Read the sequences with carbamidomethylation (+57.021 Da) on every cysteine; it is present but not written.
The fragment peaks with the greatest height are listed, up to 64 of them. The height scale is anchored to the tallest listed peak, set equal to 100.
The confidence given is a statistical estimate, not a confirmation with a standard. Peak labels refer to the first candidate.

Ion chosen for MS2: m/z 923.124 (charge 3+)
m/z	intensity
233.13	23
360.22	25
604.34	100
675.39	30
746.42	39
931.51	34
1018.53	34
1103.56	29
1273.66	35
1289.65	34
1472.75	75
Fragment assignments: [(360.22, "y4"), (604.34, "y6 +PF"), (675.39, "y7 +A"), (746.42, "y8 +A"), (931.51, "y10 +NA"), (1018.53, "y11 +S")]
Proposed sequence: MIDGLETGM(+15.99)M(+15.99)GLNVGVVSNAAAPFGGVK
Posterior probability: 0.25
Also possible: M(+15.99)IDGLETGMM(+15.99)GLNVGVVSNAAAPFGGVK (prob. 0.15); M(+15.99)IDGLETGM(+15.99)MGLNVGVVSNAAAPFGGVK (prob. 0.15)
Localization is not certain.

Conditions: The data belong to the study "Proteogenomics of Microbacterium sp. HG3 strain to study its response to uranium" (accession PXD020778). The sample was prepared from Microbacterium sp. Experimental condition: strain: HG3. Digest: trypsin. The measurements were made on Q Exactive HF.